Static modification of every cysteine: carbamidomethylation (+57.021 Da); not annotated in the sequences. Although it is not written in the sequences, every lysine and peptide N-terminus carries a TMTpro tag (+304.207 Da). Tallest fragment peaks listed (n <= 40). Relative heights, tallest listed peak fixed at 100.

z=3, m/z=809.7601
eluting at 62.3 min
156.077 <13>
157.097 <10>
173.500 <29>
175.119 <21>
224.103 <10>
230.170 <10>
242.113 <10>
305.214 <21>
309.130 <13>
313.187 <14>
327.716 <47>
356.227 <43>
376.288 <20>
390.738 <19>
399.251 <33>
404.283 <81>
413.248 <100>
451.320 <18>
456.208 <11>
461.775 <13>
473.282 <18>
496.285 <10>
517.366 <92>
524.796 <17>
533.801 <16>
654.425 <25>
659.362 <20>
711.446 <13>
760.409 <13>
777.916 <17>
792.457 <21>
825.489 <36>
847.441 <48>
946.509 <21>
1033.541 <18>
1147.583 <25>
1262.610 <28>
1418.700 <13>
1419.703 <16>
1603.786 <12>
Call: VIHGNPSGVDNSVSTWGGALR, very high
Modified residues: only the fixed ones
Chemical formula: C99[13C]7H168N30[15N]2O33
Theoretical neutral mass: 2426.2627 Da
Precursor mass error: -1.7 ppm
Share of listed intensity explained: 82%
Backbone bonds with an ion: 17 of 20
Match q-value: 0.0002
Species: Rattus norvegicus
Order not shown by the fragments: G17-L20
Peak assignments: y1 at 175.119 | y5 at 473.282 | y6 at 659.362 | y7 at 760.409 | y8 at 847.441 | y9 at 946.509 | y10 at 1033.541 | y11 at 1147.583 | y12 at 1262.610 | y14 at 1418.700 | b1 at 404.283 | b2 at 517.366 | b3 at 654.425 | b3 2+ at 327.716 | b4 at 711.446 | b4 2+ at 356.227 | b5 at 825.489 | b5 2+ at 413.248 | b6 2+ at 461.775 | b8 2+ at 533.801 | b7-H2O 2+ at 496.285 | b8-H2O 2+ at 524.796 | a1 at 376.288 | GV internal at 157.097 | PSG-H2O internal at 224.103 | PSG internal at 242.113 | HGN internal at 309.130 | PSGVD internal at 456.208 | cleaved tag at 305.214 | y14 13C at 1419.703

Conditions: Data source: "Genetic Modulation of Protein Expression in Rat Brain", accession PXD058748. Source organism: Rattus norvegicus. The sample: material: whole brain. Cleavage enzyme: trypsin. Setup: Orbitrap Fusion, HCD.